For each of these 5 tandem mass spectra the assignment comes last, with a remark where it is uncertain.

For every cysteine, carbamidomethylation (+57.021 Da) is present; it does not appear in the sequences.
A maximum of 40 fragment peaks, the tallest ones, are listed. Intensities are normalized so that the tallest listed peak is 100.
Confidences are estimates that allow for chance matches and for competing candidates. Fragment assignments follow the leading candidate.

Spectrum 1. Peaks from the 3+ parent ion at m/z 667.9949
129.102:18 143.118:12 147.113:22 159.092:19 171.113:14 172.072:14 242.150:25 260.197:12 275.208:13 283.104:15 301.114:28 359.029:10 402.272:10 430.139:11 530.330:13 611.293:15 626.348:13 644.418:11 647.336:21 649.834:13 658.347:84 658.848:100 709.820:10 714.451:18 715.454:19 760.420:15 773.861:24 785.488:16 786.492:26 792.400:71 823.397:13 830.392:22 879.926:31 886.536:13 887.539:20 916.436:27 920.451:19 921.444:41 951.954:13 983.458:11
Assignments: 129.102 [y1-H2O], 143.118 [a2], 147.113 [y1], 159.092 [imm W], 171.113 [b2], 275.208 [y2], 611.293 [y16^3+], 647.336 [y6], 760.420 [y7], 773.861 [y14^2+], 823.397 [y15^2+], 916.436 [y16^2+], 920.451 [y8], 951.954 [y17^2+], 983.458 [b9]
Top candidate: VAWVSHDSTVCLADADKK
Certainty: 99%
Theoretical neutral mass: 2000.9626 Da
Explained intensity: 28%
Backbone bonds with an ion: 10 of 17

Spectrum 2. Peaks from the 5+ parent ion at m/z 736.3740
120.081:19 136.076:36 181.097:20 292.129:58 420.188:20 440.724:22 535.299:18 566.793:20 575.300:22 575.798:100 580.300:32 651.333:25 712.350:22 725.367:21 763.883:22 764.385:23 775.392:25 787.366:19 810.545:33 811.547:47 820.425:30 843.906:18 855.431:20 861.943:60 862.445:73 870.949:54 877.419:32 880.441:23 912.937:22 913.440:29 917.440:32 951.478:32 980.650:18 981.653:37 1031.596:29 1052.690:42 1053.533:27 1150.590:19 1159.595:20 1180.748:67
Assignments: 120.081 [imm F], 535.299 [b5], 651.333 [y12^2+], 763.883 [b14^2+], 764.385 [b14^2+ M+1], 775.392 [y14^2+], 820.425 [b15^2+], 861.943 [b16-H2O^2+], 862.445 [b16-H2O^2+ M+1], 870.949 [b16^2+], 877.419 [y16^2+], 912.937 [y17^2+], 913.440 [y17^2+ M+1]
Top candidate: LGQHVPTLHPTSEELTIAGM[+15.9949]TFTTFDLGGHVQAR
Certainty: 60%

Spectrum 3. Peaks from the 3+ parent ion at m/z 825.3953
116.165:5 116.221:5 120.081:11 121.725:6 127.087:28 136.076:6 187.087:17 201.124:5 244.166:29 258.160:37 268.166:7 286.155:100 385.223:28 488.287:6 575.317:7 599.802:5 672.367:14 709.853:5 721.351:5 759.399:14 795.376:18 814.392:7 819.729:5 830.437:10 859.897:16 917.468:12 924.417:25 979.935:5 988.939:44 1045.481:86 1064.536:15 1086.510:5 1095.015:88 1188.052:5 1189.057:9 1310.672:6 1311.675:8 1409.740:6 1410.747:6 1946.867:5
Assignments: 120.081 [imm F], 244.166 [y2], 258.160 [a2], 286.155 [b2], 385.223 [b3], 488.287 [y4], 575.317 [y5], 795.376 [y14^2+], 859.897 [y15^2+], 924.417 [y16^2+], 979.935 [y17-H2O^2+], 988.939 [y17^2+], 1045.481 [y18^2+], 1086.510 [y19-NH3^2+], 1095.015 [y19^2+], 1188.052 [y20^2+]
Top candidate: VWVLEEEGDEEREAEVSPFPK
Certainty: 99%
Theoretical neutral mass: 2473.1649 Da
Explained intensity: 71%
Backbone bonds with an ion: 10 of 20

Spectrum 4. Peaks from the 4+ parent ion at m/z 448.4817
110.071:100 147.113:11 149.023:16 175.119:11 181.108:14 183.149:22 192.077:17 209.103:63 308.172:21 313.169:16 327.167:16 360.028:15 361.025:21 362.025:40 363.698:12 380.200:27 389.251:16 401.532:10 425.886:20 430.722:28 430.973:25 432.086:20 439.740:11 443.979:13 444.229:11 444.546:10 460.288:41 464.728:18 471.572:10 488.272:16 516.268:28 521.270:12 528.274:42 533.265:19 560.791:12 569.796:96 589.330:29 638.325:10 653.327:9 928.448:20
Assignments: 110.071 [imm H], 175.119 [y1], 181.108 [a2], 209.103 [b2], 308.172 [b3], 327.167 [b6^2+], 363.698 [y6^2+], 380.200 [y10^3+], 389.251 [y3], 401.532 [b11^3+], 425.886 [y11^3+], 430.722 [y15^4+], 430.973 [y15^4+ M+1], 443.979 [parent-H2O^4+], 444.229 [parent-NH3^4+], 444.546 [b12^3+], 460.288 [y4], 464.728 [y8^2+], 471.572 [y12^3+], 488.272 [a5], 516.268 [b5], 521.270 [y9^2+], 528.274 [y14^3+], 533.265 [b10^2+], 560.791 [y10-H2O^2+], 569.796 [y10^2+], 589.330 [y5], 638.325 [y11^2+], 653.327 [b6], 928.448 [y8]
Top candidate: AHVAHHPISDHEATLR
Certainty: 99%
Theoretical neutral mass: 1789.8972 Da
Explained intensity: 80%
Backbone bonds with an ion: 13 of 15

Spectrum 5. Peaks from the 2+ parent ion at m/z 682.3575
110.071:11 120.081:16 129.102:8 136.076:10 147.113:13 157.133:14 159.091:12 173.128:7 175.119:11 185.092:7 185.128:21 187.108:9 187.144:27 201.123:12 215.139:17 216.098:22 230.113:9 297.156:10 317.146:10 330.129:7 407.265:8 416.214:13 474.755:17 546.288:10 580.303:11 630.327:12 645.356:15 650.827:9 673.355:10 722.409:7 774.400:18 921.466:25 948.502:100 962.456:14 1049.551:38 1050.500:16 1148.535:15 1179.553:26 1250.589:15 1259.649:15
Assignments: 120.081 [imm F], 129.102 [y1-H2O], 147.113 [y1], 187.108 [b2], 297.156 [b3-H2O], 317.146 [int SQT], 407.265 [y3], 416.214 [b4], 474.755 [y8^2+], 580.303 [y10-H2O^2+], 673.355 [parent-H2O^2+], 722.409 [y6], 948.502 [y8], 1049.551 [y9]
Top candidate: VSQTPESLDFLK
Certainty: 99%
Theoretical neutral mass: 1362.7031 Da
Explained intensity: 42%
Backbone bonds with an ion: 6 of 11
Probably co-isolated: IAEEFEVELER, charge 2, m/z 682.34; its peaks: 175.119 [y1], 185.128 [b2], 546.288 [y4], 645.356 [y5], 774.400 [y6], 921.466 [y7], 1179.553 [y9], 1250.589 [y10]

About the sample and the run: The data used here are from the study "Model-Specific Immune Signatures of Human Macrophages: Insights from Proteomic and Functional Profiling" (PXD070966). The biological material was derived from Homo sapiens. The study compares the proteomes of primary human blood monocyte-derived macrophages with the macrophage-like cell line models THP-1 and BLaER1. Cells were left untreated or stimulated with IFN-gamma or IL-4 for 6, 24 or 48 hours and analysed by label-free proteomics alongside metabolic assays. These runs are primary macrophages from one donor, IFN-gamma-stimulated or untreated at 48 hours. The digesting enzyme was trypsin. Tandem mass spectra were obtained on Orbitrap Exploris 480 by means of HCD fragmentation.